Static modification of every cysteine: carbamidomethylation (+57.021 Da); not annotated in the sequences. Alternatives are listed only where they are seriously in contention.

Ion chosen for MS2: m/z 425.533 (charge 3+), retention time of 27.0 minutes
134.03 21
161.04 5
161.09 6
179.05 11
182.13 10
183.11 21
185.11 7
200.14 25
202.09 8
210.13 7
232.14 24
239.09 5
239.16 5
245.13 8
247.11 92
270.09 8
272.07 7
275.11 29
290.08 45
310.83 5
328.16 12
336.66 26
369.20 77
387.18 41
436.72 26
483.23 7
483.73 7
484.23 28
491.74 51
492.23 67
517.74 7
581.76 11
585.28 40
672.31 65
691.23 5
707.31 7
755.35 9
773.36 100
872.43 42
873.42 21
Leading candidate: LCQ(deam)VTSTDHGR, probability 0.98
Modified residues: deamidation on Q3
Elemental formula: C50H83N17O20S
Theoretical neutral mass: 1273.5721 Da
From protein: Sialidase-2 (NEU2, Q9Y3R4)
Position in protein: 124-134
Peak identities:
134.03 21 none
161.04 5 none
161.09 6 none
179.05 11 none
182.13 10 none
183.11 21 none
185.11 7 y3(2+)
200.14 25 none
202.09 8 none
210.13 7 none
232.14 24 y2
239.09 5 none
239.16 5 none
245.13 8 none
247.11 92 none
270.09 8 none
272.07 7 none
275.11 29 none
290.08 45 internal CQ(deam)
310.83 5 none
328.16 12 none
336.66 26 y6(2+)
369.20 77 y3
387.18 41 y7(2+)
436.72 26 y8(2+)
483.23 7 none
483.73 7 none
484.23 28 y4
491.74 51 none
492.23 67 y9-H2O(2+)
517.74 7 none
581.76 11 none
585.28 40 y5
672.31 65 y6
691.23 5 none
707.31 7 none
755.35 9 y7-H2O
773.36 100 y7
872.43 42 y8
873.42 21 none

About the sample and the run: The origin of the sample is Homo sapiens. The digesting enzyme was trypsin. Ion dissociation was performed by HCD.